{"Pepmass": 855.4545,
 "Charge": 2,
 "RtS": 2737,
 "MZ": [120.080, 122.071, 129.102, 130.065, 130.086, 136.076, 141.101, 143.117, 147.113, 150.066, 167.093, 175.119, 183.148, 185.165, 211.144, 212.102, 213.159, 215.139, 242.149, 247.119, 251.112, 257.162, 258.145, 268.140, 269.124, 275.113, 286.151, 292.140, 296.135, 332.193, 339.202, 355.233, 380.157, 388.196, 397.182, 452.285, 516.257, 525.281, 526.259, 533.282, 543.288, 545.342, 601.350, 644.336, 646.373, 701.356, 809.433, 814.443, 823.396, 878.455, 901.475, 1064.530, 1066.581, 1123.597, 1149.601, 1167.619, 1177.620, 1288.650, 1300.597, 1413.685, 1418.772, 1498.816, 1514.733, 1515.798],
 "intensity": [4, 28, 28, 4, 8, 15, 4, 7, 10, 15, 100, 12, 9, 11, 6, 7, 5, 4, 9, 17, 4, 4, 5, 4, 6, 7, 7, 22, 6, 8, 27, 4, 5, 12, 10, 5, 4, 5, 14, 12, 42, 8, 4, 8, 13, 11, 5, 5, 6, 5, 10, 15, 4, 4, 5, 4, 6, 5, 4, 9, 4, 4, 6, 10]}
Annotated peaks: 129.102 y1-H2O, 130.086 y1-NH3, 136.076 Y immonium, 147.113 y1, 167.093 a1, 183.148 PL-CO internal, 211.144 PL internal, 212.102 PN internal, 242.149 LQ internal, 257.162 y2-H2O, 258.145 y2-NH3, 269.124 PNG internal, 292.140 b2, 332.193 y3, 339.202 PLQ internal, 355.233 LQL internal, 397.182 PNGQ internal, 452.285 PLQL internal, 516.257 b4-NH3, 526.259 y5-NH3, 533.282 b4, 543.288 y5, 644.336 y6, 646.373 b5, 701.356 y7, 809.433 b6, 814.443 y8, 878.455 b7-H2O, 901.475 y9, 1064.530 y10, 1149.601 b10-H2O, 1167.619 b10, 1177.620 y11, 1288.650 y12-NH3, 1418.772 y13
Putative IDs:
* (+57.02)-HPLQLYSLGTPNGQK (long shot)
* H(+57.02)PLQLYSLGTPNGQK (long shot)

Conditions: The analysed material came from Escherichia coli. For digestion, trypsin was used. The measurements used Q Exactive as the mass spectrometer and HCD for fragmentation.